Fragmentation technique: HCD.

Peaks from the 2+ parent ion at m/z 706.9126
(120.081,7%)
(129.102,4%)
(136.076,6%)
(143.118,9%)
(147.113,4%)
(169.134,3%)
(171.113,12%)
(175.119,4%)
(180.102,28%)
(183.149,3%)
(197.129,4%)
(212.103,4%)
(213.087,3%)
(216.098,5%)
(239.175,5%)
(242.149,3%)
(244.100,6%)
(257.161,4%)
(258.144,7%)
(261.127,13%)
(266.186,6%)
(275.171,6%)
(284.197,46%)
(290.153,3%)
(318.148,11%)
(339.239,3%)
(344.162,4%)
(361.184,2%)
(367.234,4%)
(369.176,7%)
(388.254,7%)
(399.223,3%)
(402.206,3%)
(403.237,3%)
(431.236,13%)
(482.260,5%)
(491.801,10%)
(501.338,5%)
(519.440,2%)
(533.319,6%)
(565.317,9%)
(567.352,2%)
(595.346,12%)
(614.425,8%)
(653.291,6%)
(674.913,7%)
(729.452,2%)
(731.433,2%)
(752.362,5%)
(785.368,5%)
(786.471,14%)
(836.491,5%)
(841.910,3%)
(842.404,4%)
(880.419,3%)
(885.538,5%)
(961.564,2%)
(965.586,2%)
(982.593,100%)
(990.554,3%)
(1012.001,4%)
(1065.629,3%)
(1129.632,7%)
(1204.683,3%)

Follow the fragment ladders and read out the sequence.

The precursor at m/z 706.9126 with charge 2+ has a neutral mass of 1411.811 Da.

y series (read from the C-terminus; start 19.018, water plus a proton):
y1 147.113: +128.095 = K
y2 275.171: +128.058 = Q
y3 388.254: +113.083 = L/I
y4 501.338: +113.084 = L/I
y5 614.425: +113.087 = L/I
y6 729.452: +115.027 = D
y7 786.471: +57.019 = G
y8 885.538: +99.067 = V
y9 982.593: +97.055 = P
y10 1129.632: +147.039 = M(+15.99)
Beyond the last y ion, up to the whole peptide (MH+): 283.19 = an open gap

Here is the b series, read from the N-terminus and starting from a proton (1.007):
b2 171.113: +170.106 = possibly A + V, or G + L/I
b3 284.197: +113.084 = L/I
b4 431.236: +147.039 = M(+15.99)

That gives [170.106 Da]LM(+15.99)PVGDLLLQK; these steps do not settle the rest. L is written for L/I.

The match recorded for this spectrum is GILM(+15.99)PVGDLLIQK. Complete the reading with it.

- GI: calculated 170.106, observed 170.106
Peptide mass: 1411.811 Da (calculated).

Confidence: almost certain, 99%
Interpreted peaks: 129.102 y1-H2O, 143.118 a2, 147.113 y1, 169.134 internal PV-CO, 171.113 b2, 197.129 internal PV, 242.149 internal IQ, 257.161 y2-H2O, 258.144 y2-NH3, 261.127 internal LM(+15.99), 266.186 b3-H2O, 275.171 y2, 284.197 b3, 344.162 internal M(+15.99)PV, 367.234 b4-CH4SO, 369.176 internal PVGD, 388.254 y3, 399.223 internal GDLL, 403.237 a4, 431.236 b4, 482.260 internal PVGDL, 491.801 y9^2, 501.338 y4, 533.319 y10-CH4SO^2, 565.317 y10^2, 595.346 internal PVGDLL, 614.425 y5, 674.913 precursor-CH4SO^2, 729.452 y6, 786.471 y7, 885.538 y8, 982.593 y9, 1065.629 y10-CH4SO, 1129.632 y10